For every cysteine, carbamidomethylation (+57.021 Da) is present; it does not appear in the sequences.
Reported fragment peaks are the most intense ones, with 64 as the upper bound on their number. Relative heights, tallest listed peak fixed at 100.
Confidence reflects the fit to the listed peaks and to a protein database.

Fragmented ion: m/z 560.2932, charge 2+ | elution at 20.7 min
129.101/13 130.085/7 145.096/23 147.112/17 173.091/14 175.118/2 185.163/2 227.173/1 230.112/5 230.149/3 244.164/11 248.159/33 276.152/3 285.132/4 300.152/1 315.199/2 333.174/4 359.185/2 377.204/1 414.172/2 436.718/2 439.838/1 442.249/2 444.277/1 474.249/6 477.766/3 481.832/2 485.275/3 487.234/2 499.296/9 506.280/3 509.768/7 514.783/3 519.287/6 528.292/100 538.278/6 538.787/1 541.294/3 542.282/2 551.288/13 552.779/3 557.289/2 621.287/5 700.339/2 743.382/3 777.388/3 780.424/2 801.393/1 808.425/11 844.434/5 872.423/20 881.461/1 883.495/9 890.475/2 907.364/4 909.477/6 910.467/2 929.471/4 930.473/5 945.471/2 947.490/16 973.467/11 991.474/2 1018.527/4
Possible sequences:
- TAGLRPM[+15.9949]ETK 99%
Theoretical neutral mass: 1118.5754 Da; Precursor error: -3.2 ppm; Protein match: Glycylpeptide N-tetradecanoyltransferase 1 (NMT1, P30419); Position in protein: 335-344; Order taken from the database: P6-M7
Annotation:
mz,ion
129.101,y_1-H2O
130.085,y_1-NH3
145.096,a_2
147.112,y_1
173.091,b_2
230.112,b_3
230.149,y_2-H2O
248.159,y_2
377.204,y_3
436.718,b_8²⁺
442.249,y_8-CH4SO²⁺
474.249,y_8²⁺
477.766,y_9-CH4SO²⁺
487.234,b_9²⁺
499.296,b_5
509.768,y_9²⁺
528.292,precursor-CH4SO²⁺
551.288,precursor-H2O²⁺
557.289,y_5-CH4SO
621.287,y_5
743.382,b_7
777.388,y_6
808.425,b_8-CH4SO
844.434,a_8
872.423,b_8
883.495,y_8-CH4SO
890.475,y_7
909.477,b_9-CH4SO
930.473,y_8-NH3
945.471,a_9
947.490,y_8
973.467,b_9
1018.527,y_9

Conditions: The sample comes from Homo sapiens. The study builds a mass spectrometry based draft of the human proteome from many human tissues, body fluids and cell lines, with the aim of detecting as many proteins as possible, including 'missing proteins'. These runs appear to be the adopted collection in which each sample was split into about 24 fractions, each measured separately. Proteins were digested with trypsin. Fragmentation = HCD.